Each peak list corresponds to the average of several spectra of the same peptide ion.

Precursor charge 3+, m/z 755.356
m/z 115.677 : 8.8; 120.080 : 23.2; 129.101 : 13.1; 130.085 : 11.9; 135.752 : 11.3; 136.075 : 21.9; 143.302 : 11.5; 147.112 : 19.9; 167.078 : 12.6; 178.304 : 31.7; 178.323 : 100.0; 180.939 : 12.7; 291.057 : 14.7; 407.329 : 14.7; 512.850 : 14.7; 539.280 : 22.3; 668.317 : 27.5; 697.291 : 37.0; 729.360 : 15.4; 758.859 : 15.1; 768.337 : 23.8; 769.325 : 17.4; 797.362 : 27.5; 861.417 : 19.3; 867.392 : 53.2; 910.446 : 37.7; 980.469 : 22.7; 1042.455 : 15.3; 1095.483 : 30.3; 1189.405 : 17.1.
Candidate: FDRYN(deam)AVIDQMLEEGTAYK (0.99)
Modified residues: deamidation on N5; Formula: C100H150N24O34S; Calculated monoisotopic mass: 2263.0467 Da; Protein's organism: Escherichia coli
Matched peaks: 120.08 is immonium F, 129.10 is y1-H2O, 130.09 is y1-NH3, 136.08 is immonium Y, 147.11 is y1, 539.28 is y5, 668.32 is y6, 697.29 is b5, 768.34 is b6, 797.36 is y7, 867.39 is b7, 910.45 is y8, 980.47 is b8

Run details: Organism(s): Escherichia coli. These are HCD spectra.